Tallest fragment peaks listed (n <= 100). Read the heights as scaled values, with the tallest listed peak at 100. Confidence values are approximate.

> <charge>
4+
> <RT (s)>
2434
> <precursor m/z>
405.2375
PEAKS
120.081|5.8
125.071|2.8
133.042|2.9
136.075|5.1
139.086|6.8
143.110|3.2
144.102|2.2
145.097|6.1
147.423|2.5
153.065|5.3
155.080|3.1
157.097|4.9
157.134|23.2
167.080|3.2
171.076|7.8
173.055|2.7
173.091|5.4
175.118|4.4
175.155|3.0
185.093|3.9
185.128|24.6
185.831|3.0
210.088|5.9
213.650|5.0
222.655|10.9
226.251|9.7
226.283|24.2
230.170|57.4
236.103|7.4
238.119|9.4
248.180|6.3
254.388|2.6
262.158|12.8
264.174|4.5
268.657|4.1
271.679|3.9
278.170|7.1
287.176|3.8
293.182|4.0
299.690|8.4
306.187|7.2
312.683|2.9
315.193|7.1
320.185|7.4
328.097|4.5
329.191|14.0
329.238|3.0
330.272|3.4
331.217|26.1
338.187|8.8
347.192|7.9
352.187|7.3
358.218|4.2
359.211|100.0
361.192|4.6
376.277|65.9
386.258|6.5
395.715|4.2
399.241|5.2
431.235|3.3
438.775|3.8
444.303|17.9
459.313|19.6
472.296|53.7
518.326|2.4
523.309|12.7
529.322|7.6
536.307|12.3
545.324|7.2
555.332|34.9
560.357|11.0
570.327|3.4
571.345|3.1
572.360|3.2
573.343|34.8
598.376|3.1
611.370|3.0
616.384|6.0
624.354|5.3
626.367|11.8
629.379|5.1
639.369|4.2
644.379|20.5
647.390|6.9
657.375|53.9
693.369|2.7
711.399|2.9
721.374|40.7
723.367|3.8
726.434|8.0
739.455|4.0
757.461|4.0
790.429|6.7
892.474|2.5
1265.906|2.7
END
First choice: [+229.1629]-EITALAPS[-18.0106]TM[+15.9949]K[+229.1629] (confidence 0.85)
Modifications: a TMT 6/10/11-plex tag on the N-terminus, dehydration on S8, oxidation on M10 and a TMT 6/10/11-plex tag on K11; Theoretical neutral mass: 1616.9213 Da; Mass error: -0.3 ppm; Explained intensity: 63%; Bond coverage: 10 of 10; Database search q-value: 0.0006; Neutral mass: 1616.921 Da; Residues the ladder does not order: none
Labelled peaks:
m/z 139.086: internal PS[-18.0106]-CO
m/z 145.097: internal TA-CO
m/z 153.065: internal S[-18.0106]T-H2O
m/z 155.080: internal TA-H2O
m/z 157.134: internal AL-CO
m/z 167.080: internal PS[-18.0106]
m/z 171.076: internal S[-18.0106]T
m/z 173.091: internal TA
m/z 185.128: internal AL
m/z 230.170: intact tag
m/z 238.119: internal APS[-18.0106]
m/z 262.158: y2^2+
m/z 312.683: y3^2+
m/z 315.193: y4-CH4SO^2+
m/z 331.217: a1
m/z 338.187: y4-H2O^2+
m/z 347.192: y4^2+
m/z 359.211: b1
m/z 376.277: y1
m/z 395.715: y5^2+
m/z 399.241: y6-CH4SO^2+
m/z 431.235: y6^2+
m/z 444.303: a2
m/z 459.313: y2-CH4SO
m/z 472.296: b2
m/z 523.309: y2
m/z 555.332: b3-H2O
m/z 560.357: y3-CH4SO
m/z 573.343: b3
m/z 616.384: a4
m/z 624.354: y3
m/z 626.367: b4-H2O
m/z 629.379: y4-CH4SO
m/z 644.379: b4
m/z 693.369: y4
m/z 726.434: y5-CH4SO
m/z 739.455: b5-H2O
m/z 757.461: b5
m/z 790.429: y5

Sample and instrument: Organism: Homo sapiens. Sample conditions: strain: SaOS-2; material: osteosarcoma cells; tmt mix: MST4 overexpression and empty vector control, three replicates each. Digestion of the proteins employed trypsin. Which instrument and fragmentation? Orbitrap Fusion and HCD.